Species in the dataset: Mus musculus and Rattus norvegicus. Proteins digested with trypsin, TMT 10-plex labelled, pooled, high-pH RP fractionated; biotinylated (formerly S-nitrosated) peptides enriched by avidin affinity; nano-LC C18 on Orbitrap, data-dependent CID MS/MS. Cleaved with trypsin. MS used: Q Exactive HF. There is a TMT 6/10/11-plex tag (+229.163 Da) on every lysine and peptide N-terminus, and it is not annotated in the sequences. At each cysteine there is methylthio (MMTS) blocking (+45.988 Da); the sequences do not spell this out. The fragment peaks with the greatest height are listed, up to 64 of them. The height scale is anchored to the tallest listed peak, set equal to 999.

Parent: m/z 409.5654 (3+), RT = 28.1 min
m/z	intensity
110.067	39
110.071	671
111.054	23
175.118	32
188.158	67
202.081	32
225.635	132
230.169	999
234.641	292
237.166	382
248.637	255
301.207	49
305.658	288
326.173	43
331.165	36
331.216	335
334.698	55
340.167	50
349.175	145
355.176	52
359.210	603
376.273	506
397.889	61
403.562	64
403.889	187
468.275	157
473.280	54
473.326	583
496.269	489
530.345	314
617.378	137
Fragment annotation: [(110.071, "immonium H"), (202.081, "internal NS"), (230.169, "tag ion"), (237.166, "y2 2+"), (248.637, "b2 2+"), (305.658, "b3 2+"), (331.216, "a1"), (340.167, "b4-H2O 2+"), (349.175, "b4 2+"), (359.210, "b1"), (376.273, "y1"), (403.562, "p-H2O 3+"), (403.889, "p-NH3 3+"), (468.275, "a2"), (473.326, "y2"), (496.269, "b2"), (530.345, "y3"), (617.378, "y4")]
Interpretation: EHNSGPK
Est. probability: 0.99
Chemical formula: C47[13C]8H89N13[15N]2O16
Calculated monoisotopic mass: 1225.6821 Da
Explained intensity: 87%
Precursor neutral mass: 1225.674 Da
Order not fixed by the main ion series: none